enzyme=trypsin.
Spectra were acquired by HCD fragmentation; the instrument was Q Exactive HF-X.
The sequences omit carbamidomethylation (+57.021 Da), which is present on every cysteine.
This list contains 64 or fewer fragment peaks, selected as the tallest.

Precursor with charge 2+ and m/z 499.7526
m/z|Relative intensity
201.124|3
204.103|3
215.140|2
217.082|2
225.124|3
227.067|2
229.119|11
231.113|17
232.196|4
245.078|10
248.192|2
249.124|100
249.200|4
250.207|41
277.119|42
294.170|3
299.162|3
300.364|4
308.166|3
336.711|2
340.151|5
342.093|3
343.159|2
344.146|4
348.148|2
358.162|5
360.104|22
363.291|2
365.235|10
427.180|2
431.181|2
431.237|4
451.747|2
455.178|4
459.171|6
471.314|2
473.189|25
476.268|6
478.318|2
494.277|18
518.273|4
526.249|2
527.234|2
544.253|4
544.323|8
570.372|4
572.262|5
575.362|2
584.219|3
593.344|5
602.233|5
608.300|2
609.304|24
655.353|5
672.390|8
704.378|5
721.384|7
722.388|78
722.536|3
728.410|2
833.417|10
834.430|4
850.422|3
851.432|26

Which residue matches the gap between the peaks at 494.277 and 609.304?
The spacing of 115.027 matches aspartate (D), whose residue mass is 115.027.

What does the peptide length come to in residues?
8 residues.

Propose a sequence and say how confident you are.
FELDEDVK(+4.03)
Match probability: 0.99

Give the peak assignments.
- 250.21: y2
- 365.24: y3
- 494.28: y4
- 609.30: y5
- 722.39: y6
- 851.43: y7
- 277.12: b2
- 232.20: y2-18
- 476.27: y4-18
- 704.38: y6-18
- 833.42: y7-18
- 249.12: a2
- 201.12: LD-28 internal
- 217.08: DE-28 internal
- 227.07: DE-18 internal
- 229.12: LD internal
- 245.08: DE internal
- 340.15: ELD-18 internal
- 342.09: DED-18 internal
- 344.15: EDV internal
- 358.16: ELD internal
- 360.10: DED internal
- 459.17: DEDV internal
- 473.19: LDED internal

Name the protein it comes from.
Ubiquitin carboxyl-terminal hydrolase 5 (USP5, P45974), residues 114 to 121.

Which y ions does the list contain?
y2, y3, y4, y5, y6 and y7.

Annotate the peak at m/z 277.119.
Assignment for m/z 277.119: b2, i.e. the first 2 residues (FE), charge 1+.

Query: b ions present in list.
b2.